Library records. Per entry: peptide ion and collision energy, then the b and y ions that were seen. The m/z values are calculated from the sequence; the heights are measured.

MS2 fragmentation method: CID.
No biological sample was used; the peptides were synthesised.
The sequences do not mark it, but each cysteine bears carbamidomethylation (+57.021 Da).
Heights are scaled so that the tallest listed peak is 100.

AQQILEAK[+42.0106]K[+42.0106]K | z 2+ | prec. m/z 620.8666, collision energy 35
200.103 12 b2
317.218 22 y2
328.162 34 b3
344.205 1 y5 2+
400.747 5 y6 2+
441.246 38 b4
457.289 2 y7 2+
462.761 2 b8 2+
487.324 43 y3
521.319 42 y8 2+
547.814 8 b9 2+
554.330 41 b5
558.361 58 y4
585.348 7 y9 2+
683.372 31 b6
687.404 81 y5
754.409 26 b7
800.488 100 y6
913.572 50 y7
924.515 21 b8
1041.630 51 y8
1094.620 45 b9

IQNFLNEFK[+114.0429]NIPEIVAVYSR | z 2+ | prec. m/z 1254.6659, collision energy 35
425.214 10 y3
503.261 2 b4
524.283 5 y4
595.320 15 y5
616.345 1 b5
694.388 13 y6
730.388 3 b6
807.472 8 y7
825.454 2 y13 2+
859.431 4 b7
936.515 2 y8
1006.499 3 b8
1033.568 100 y9
1077.073 4 y17 2+
1146.652 11 y10
1198.124 12 y19 2+
1260.695 7 y11
1362.680 3 b10
1475.764 20 b11
1502.833 8 y12
1649.901 6 y13
1778.944 3 y14
1814.944 1 b14
1892.986 3 y15
1914.012 2 b15

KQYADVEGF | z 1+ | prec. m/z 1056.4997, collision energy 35
420.224 7 b3
451.219 2 y4
491.261 14 b4
606.288 42 b5
637.283 1 y6
705.357 71 b6
800.346 17 y7
834.399 100 b7
891.421 36 b8
928.405 14 y8

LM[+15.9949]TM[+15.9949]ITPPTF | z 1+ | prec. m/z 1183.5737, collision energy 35
461.239 100 y4
509.210 4 b4
562.287 11 y5
622.294 7 b5
675.371 1 y6
723.342 16 b6
820.394 3 b7
923.454 4 y8
1018.495 26 b9

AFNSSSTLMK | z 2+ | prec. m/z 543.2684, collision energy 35
219.113 19 b2
278.153 7 y2
333.156 8 b3
333.678 1 y6 2+
391.237 3 y3
420.188 12 b4
434.216 12 y8 2+
492.285 4 y4
507.220 17 b5
507.750 6 y9 2+
579.317 18 y5
594.252 3 b6
666.349 25 y6
753.381 33 y7
808.384 7 b8
867.424 100 y8
939.424 12 b9

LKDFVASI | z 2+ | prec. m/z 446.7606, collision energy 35
132.102 12 y1
219.134 65 y2
242.186 32 b2
290.171 45 y3
337.697 1 b6 2+
357.213 5 b3
381.213 13 b7 2+
389.239 16 y4
390.219 4 y7 2+
504.282 18 b4
536.308 4 y5
603.350 100 b5
651.335 32 y6
674.387 98 b6
761.419 73 b7
779.430 14 y7

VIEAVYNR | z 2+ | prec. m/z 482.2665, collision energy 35
175.119 8 y1
213.160 34 b2
276.150 2 y4 2+
289.162 8 y2
342.202 15 b3
376.190 9 y6 2+
413.239 22 b4
432.732 4 y7 2+
452.225 57 y3
512.308 31 b5
551.294 24 y4
622.331 31 y5
675.371 7 b6
751.373 100 y6
789.414 6 b7
864.457 1 y7

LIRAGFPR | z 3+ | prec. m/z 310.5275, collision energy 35
136.589 2 y2 2+
175.119 2 y1
210.124 1 y3 2+
227.175 4 b2
256.171 1 b5 2+
272.172 29 y2
329.705 5 b6 2+
352.204 45 y6 2+
383.277 1 b3
408.746 100 y7 2+
419.240 2 y3
511.335 2 b5

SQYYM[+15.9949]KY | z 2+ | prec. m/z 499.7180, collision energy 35
182.081 7 y1
216.098 43 b2
310.176 7 y2
379.161 13 b3
392.173 2 y5 2+
409.181 8 b6 2+
456.202 2 y6 2+
457.212 8 y3
542.225 2 b4
620.275 32 y4
689.260 6 b5
783.338 100 y5
817.355 9 b6

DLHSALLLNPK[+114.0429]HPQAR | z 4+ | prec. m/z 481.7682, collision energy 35
187.611 1 y3 2+
227.108 3 b4 2+
229.118 2 b2
236.137 16 y4 2+
246.156 1 y2
304.667 2 y5 2+
316.510 13 y7 3+
319.169 2 b6 2+
354.525 18 y8 3+
366.177 6 b3
374.215 3 y3
375.711 9 b7 2+
392.220 20 y9 3+
425.736 7 y6 2+
429.914 8 y10 3+
432.253 12 b8 2+
439.582 1 b11 3+
453.209 19 b4
467.609 9 y11 3+
471.267 10 y4
474.262 67 y7 2+
520.299 8 y13 3+
524.246 6 b5
531.284 100 y8 2+
560.306 4 b14 3+
565.985 26 y14 3+
583.985 2 b15 3+
587.826 27 y9 2+
603.680 2 y15 3+
608.326 11 y5
637.330 25 b6
644.368 11 y10 2+
700.910 2 y11 2+
727.399 8 b12 2+
750.414 44 b7
863.499 10 b8
977.541 2 b9